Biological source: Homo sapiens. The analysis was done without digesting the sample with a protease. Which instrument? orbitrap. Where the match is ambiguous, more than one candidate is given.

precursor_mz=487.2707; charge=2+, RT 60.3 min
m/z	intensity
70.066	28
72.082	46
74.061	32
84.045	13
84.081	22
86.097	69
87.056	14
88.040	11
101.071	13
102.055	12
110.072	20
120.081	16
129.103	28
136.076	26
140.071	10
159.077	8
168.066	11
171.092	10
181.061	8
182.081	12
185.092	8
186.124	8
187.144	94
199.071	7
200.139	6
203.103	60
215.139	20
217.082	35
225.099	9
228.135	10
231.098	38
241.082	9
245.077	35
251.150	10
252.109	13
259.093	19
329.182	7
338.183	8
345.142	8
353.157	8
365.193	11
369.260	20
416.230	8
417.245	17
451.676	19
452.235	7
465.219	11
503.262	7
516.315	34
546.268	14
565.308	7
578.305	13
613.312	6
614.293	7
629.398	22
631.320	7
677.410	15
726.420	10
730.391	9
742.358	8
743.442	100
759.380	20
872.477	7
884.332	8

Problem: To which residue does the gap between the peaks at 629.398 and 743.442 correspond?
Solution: The step is 114.044; asparagine (N) has residue mass 114.043 and matches it.

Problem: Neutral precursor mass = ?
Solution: Result 972.527 Da; calc: (m/z − 1.00728) × 2.

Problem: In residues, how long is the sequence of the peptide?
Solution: 8 residues in total.

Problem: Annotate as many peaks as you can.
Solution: [(417.245, "y3 +REL"), (516.315, "y4 +V"), (629.398, "y5 +L"), (743.442, "y6 +N"), (872.477, "y7 +E"), (231.098, "b2 +TE"), (345.142, "b3 +N"), (726.420, "y6-NH3"), (74.061, "a1"), (203.103, "a2"), (369.260, "int(LVR)"), (72.082, "immonium V"), (84.045, "immonium E-H2O"), (86.097, "immonium L/I"), (87.056, "immonium N"), (102.055, "immonium E")]

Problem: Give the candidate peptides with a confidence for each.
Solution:
1) TENLVREL (0.98)

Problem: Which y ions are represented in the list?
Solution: y3, y4, y5, y6 and y7.

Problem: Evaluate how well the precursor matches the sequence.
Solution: +2.9 ppm, based on a calculated m/z of 487.2693.

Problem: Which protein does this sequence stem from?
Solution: Phosphoserine aminotransferase (PSAT1, Q9Y617), residues 56 to 63.

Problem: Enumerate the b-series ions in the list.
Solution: b2 and b3.